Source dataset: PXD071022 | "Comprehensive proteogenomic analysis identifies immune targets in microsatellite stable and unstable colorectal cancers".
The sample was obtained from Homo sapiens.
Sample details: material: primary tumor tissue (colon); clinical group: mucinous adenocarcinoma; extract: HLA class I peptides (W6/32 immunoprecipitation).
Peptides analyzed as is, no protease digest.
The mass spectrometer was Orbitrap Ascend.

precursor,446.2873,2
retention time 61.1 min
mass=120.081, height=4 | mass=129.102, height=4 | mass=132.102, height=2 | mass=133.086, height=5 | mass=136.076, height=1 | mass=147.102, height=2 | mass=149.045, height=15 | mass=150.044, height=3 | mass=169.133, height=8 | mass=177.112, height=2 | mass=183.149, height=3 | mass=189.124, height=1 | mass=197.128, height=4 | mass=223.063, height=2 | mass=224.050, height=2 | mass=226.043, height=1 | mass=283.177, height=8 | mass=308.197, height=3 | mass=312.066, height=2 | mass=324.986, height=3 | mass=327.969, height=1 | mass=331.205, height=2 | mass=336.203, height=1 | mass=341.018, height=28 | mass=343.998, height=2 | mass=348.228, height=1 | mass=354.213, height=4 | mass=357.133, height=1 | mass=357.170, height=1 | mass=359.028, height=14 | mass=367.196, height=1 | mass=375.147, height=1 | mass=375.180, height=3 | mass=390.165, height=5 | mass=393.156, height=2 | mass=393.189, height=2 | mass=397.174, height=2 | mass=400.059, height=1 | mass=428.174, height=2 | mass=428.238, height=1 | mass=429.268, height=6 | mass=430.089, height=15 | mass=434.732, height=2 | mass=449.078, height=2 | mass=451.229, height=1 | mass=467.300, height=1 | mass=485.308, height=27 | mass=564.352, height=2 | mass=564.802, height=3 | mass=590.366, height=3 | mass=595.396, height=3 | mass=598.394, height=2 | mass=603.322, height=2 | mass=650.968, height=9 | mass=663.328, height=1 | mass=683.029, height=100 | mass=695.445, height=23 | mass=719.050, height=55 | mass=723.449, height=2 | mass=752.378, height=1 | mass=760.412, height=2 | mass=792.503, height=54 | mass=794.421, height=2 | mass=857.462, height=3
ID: VPPLPGKAL (99%)
PTMs: none
Formula: C43H74N10O10
Monoisotopic mass: 890.5589 Da
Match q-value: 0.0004
Protein: Sorting nexin-12 (SNX12, Q9UMY4)
Location: 90-98
Protein's organism: Homo sapiens
Explained peaks:
mass=120.081, height=4 ? | mass=129.102, height=4 ? | mass=132.102, height=2 y1 | mass=133.086, height=5 ? | mass=136.076, height=1 ? | mass=147.102, height=2 ? | mass=149.045, height=15 ? | mass=150.044, height=3 ? | mass=169.133, height=8 a2 | mass=177.112, height=2 ? | mass=183.149, height=3 ? | mass=189.124, height=1 ? | mass=197.128, height=4 b2 | mass=223.063, height=2 ? | mass=224.050, height=2 ? | mass=226.043, height=1 ? | mass=283.177, height=8 internal PGK | mass=308.197, height=3 internal PPL | mass=312.066, height=2 ? | mass=324.986, height=3 ? | mass=327.969, height=1 ? | mass=331.205, height=2 ? | mass=336.203, height=1 ? | mass=341.018, height=28 ? | mass=343.998, height=2 ? | mass=348.228, height=1 y7++ | mass=354.213, height=4 internal PGKA | mass=357.133, height=1 ? | mass=357.170, height=1 ? | mass=359.028, height=14 ? | mass=367.196, height=1 ? | mass=375.147, height=1 ? | mass=375.180, height=3 ? | mass=390.165, height=5 ? | mass=393.156, height=2 ? | mass=393.189, height=2 ? | mass=397.174, height=2 ? | mass=400.059, height=1 ? | mass=428.174, height=2 ? | mass=428.238, height=1 ? | mass=429.268, height=6 ? | mass=430.089, height=15 ? | mass=434.732, height=2 ? | mass=449.078, height=2 ? | mass=451.229, height=1 ? | mass=467.300, height=1 ? | mass=485.308, height=27 y5 | mass=564.352, height=2 internal PLPGKA | mass=564.802, height=3 ? | mass=590.366, height=3 internal PPLPGK | mass=595.396, height=3 ? | mass=598.394, height=2 y6 | mass=603.322, height=2 ? | mass=650.968, height=9 ? | mass=663.328, height=1 ? | mass=683.029, height=100 ? | mass=695.445, height=23 y7 | mass=719.050, height=55 ? | mass=723.449, height=2 ? | mass=752.378, height=1 ? | mass=760.412, height=2 ? | mass=792.503, height=54 y8 | mass=794.421, height=2 ? | mass=857.462, height=3 ?